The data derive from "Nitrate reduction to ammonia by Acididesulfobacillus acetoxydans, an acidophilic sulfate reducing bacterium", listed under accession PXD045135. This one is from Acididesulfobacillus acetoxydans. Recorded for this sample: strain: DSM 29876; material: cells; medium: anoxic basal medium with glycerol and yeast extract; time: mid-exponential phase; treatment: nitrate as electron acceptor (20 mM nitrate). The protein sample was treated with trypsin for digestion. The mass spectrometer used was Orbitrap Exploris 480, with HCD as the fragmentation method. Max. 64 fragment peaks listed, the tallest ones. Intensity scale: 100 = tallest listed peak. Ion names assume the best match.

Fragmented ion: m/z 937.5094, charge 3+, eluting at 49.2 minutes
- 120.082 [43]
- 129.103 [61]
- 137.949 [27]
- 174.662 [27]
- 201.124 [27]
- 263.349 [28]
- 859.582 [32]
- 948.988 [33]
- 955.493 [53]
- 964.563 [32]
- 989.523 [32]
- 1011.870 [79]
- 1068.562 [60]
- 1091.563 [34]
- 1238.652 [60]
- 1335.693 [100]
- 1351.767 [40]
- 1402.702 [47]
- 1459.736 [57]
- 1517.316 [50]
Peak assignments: 989.523 y9, 1402.702 y13, 1459.736 y14, 955.493 b9, 1068.562 b10, 1238.652 b12, 1351.767 b13, 201.124 a2
Best match: DIRDLAGVDLVAIGPSTQAALEEMGLR
ID confidence: low
Observed mass: 2809.506 Da